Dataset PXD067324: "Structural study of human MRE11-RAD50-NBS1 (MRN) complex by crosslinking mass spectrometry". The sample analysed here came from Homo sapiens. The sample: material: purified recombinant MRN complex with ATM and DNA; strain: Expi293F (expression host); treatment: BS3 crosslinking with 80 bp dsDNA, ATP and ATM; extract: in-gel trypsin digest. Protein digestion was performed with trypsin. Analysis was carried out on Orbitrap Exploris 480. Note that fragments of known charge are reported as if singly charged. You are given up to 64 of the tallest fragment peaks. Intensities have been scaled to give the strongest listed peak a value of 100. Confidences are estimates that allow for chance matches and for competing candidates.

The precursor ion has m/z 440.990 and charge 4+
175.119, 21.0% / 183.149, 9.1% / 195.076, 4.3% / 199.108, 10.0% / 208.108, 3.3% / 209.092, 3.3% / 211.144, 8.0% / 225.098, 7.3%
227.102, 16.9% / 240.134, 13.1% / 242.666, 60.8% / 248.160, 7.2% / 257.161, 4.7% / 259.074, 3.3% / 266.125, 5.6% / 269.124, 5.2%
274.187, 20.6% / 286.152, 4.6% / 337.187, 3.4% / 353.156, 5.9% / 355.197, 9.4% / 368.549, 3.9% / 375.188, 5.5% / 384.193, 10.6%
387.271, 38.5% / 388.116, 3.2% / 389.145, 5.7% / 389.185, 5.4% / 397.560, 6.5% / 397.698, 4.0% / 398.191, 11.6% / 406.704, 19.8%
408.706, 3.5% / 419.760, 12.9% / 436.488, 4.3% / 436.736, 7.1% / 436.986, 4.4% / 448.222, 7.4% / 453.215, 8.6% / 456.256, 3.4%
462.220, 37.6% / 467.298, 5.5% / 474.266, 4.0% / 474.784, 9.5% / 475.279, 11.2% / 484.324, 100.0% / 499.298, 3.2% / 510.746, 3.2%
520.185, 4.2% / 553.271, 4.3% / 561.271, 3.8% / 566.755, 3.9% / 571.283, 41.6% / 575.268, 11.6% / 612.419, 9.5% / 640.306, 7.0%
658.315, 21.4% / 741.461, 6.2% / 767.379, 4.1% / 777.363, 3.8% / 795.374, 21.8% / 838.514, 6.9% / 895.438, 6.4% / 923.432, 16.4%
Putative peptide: ERLGN[+0.9840]SHQPEKPLVR (prob. 99%)
Formula: C75H125N25O24
Backbone bonds with an ion: 12 of 14
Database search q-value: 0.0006
Source protein: Double-strand break repair protein MRE11 (MRE11, P49959)
Residues: 350-364
Taxon: Homo sapiens
Residues the ladder does not order: E1-R2, L3-G4
Marked peaks:
y4	484.324
y4 2+	242.666
b5	571.283
y3	387.271
b8 2+	462.220
b7	795.374
b6	658.315
y1	175.119
y2	274.187
internal PE	227.102
b8	923.432
y7 2+	419.760
b7 2+	398.191
b10 2+	575.268
y8-NH3 2+	475.279
internal PE-CO	199.108
y8-H2O 2+	474.784
y5	612.419
internal PEK	355.197
internal PL-CO	183.149
b8-H2O 2+	453.215
internal PL	211.144
internal SH	225.098
p-NH3 4+	436.736
b6-H2O	640.306
y7	838.514
y10 3+	397.560
a8	895.438
y6	741.461
internal SHQ	353.156
internal HQ	266.125
y4-NH3	467.298
b7-H2O 2+	389.185
b2-NH3	269.124
y2-NH3	257.161
b2	286.152
p-NH3 4+ M+1	436.986
b5-H2O	553.271
p-H2O 4+	436.488
a7	767.379
b10-NH3 2+	566.755
y9 3+	368.549
b7-H2O	777.363
internal PEK-H2O	337.187
b4	456.256
internal PE-H2O	209.092
b9 2+	510.746